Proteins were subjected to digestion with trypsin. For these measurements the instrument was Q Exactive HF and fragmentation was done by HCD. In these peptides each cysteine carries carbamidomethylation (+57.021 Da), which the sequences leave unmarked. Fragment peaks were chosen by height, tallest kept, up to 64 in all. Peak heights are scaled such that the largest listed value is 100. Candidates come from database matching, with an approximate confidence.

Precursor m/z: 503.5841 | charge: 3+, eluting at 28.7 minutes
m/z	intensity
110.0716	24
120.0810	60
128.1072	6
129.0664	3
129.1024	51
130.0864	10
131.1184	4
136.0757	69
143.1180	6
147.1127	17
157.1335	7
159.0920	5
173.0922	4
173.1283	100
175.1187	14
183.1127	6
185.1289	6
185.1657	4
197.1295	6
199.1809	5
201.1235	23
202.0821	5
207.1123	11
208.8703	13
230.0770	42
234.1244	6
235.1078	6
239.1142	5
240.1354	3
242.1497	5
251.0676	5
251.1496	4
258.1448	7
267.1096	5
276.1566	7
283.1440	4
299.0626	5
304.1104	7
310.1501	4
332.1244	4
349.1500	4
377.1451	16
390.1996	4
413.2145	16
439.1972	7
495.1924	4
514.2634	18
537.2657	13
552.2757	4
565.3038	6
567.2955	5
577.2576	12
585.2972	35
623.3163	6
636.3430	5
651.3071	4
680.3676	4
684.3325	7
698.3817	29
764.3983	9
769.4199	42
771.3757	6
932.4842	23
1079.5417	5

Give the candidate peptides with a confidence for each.
TVDNFYALATHEK, 99%

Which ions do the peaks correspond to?
H immonium: 110.07
F immonium: 120.08
y1-18: 129.10
y1-17: 130.09
Y immonium: 136.08
y1: 147.11
int. AL-28: 157.13
int. AT: 173.09
a2: 173.13
b2-18: 183.11
int. AL: 185.13
b2: 201.12
int. DN-28: 202.08
y3^2: 207.11
int. DN: 230.08
int. YA: 235.11
int. TH: 239.11
y2-18: 258.14
int. HE: 267.11
y2: 276.16
int. ATH: 310.15
int. DNF: 377.15
y3: 413.21
int. ATHE: 439.20
y4: 514.26
y5-18: 567.30
b5: 577.26
y5: 585.30
y6-18: 680.37
y6: 698.38
y7: 769.42
y8: 932.48
y9: 1079.54

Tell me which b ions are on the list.
b2 and b5.

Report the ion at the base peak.
m/z 173.1283 is assigned as a2, that is, the first 2 residues (TV), charge 1+, minus CO.